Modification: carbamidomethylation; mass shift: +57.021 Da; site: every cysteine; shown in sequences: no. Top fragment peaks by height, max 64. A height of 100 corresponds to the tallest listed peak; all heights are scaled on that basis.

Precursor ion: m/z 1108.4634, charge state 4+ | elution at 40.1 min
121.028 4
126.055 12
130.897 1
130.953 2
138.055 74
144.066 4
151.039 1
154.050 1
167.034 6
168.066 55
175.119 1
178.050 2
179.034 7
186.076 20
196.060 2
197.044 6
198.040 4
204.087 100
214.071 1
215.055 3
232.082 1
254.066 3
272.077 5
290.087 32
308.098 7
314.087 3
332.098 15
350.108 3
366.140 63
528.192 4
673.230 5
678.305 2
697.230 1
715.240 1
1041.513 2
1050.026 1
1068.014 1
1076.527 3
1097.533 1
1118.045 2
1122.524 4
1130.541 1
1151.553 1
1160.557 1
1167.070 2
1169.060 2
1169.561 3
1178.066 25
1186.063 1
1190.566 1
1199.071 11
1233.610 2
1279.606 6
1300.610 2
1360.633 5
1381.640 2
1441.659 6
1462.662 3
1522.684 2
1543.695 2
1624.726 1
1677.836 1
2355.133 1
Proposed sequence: unidentified
Observed mass: 4429.824 Da

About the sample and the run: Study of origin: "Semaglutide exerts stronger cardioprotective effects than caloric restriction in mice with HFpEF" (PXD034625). The sample derives from Mus musculus. Experimental condition: material: blood plasma. Proteolysis: trypsin. The fragments were produced by HCD.